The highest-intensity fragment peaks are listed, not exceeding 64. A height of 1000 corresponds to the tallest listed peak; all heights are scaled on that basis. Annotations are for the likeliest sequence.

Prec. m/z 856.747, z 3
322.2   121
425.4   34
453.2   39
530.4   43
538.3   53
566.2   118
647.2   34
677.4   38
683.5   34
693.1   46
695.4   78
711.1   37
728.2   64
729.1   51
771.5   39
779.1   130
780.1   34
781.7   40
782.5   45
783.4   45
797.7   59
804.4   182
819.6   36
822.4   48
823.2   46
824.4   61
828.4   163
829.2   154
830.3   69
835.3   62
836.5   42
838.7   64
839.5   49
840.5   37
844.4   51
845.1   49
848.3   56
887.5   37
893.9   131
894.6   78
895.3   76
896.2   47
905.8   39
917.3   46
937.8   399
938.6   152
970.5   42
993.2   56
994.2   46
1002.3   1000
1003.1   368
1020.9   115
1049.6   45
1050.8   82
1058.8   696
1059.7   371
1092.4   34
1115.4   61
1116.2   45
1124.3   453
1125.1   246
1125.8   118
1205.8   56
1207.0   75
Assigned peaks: 822.4 y7, 779.1 y14^2, 828.4 y15^2 +V, 893.9 y16^2 +M, 937.8 y17^2 +S, 1002.3 y18^2 +E, 1058.8 y19^2 +I, 1124.3 y20^2 +M, 1205.8 y21^2 +Y, 322.2 b3 +TGY, 453.2 b4 +M, 566.2 b5 +I, 695.4 b6 +E, 782.5 b7 +S, 1125.8 b20^2, 677.4 b6-H2O, 804.4 y7-H2O or y21^3
Peptide: TGYMIESMVTAVVHNIEDM(ox)INGK - high
Chemical formula: C109H178N28O37S3; Monoisotopic mass: 2567.2070 Da; Bonds covered: 10 of 22; Residues whose order the peaks leave open: T1-G2, T10-I16, E17-I20, N21-K23

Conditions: Species in the dataset: Bathymodiolus thermophilus and Bathymodiolus azoricus. Conditions of this sample: material: gill tissue. Enzymatic digestion was performed using trypsin. Fragment m/z values are accurate only to about 0.5.